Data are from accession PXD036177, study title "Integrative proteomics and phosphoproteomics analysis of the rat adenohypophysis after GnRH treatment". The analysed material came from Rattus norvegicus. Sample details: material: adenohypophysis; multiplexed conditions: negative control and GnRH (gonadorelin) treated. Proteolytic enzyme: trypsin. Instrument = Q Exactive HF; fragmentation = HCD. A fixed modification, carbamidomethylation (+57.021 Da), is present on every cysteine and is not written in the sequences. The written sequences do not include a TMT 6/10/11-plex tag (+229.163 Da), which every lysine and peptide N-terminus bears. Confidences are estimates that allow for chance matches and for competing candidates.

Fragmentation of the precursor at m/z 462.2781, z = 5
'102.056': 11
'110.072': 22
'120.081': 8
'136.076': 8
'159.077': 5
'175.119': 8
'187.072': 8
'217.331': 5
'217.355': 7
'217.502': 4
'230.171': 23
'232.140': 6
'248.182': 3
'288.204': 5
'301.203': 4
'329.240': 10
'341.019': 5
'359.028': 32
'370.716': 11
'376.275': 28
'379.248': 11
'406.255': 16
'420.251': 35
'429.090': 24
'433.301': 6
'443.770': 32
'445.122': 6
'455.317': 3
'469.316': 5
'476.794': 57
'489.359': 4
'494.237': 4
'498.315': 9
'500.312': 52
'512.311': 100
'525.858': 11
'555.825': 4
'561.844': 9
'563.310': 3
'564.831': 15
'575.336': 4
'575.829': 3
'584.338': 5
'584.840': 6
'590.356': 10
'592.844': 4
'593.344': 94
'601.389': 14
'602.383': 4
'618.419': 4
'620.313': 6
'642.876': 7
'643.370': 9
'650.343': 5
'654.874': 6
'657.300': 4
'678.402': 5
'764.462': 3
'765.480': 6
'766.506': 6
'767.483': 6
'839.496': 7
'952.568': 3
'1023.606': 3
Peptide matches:
- RPEQVLAVGEIERPQK (confident)
Matched intensity: 66%; Backbone bonds with an ion: 11 of 15; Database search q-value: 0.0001; Protein match: Solute carrier family 38 member 10 (Slc38a10, E9PT23); Location: 559-574; Taxon: Rattus norvegicus; Measured neutral mass: 2306.354 Da; Order not fixed by the main ion series: R1-Q4, P14-Q15
Peak labels: E immonium (102.056) | int. GE-CO (159.077) | int. GE (187.072) | tag ion (230.171) | b4++ (370.716) | y1 (376.275) | y4++ (379.248) | b5++ (420.251) | y5++ (443.770) | b6++ (476.794) | y6++ (500.312) | b7++ (512.311) | y7-H2O++ (555.825) | b8++ (561.844) | y7++ (564.831) | y8-H2O++ (584.338) | y8-H2O++ M+1 (584.840) | b9++ (590.356) | y8++ (593.344) | y3 (601.389) | y9++ (642.876) | b10++ (654.874) | y10++ (678.402) | b5 (839.496) | b7 (1023.606)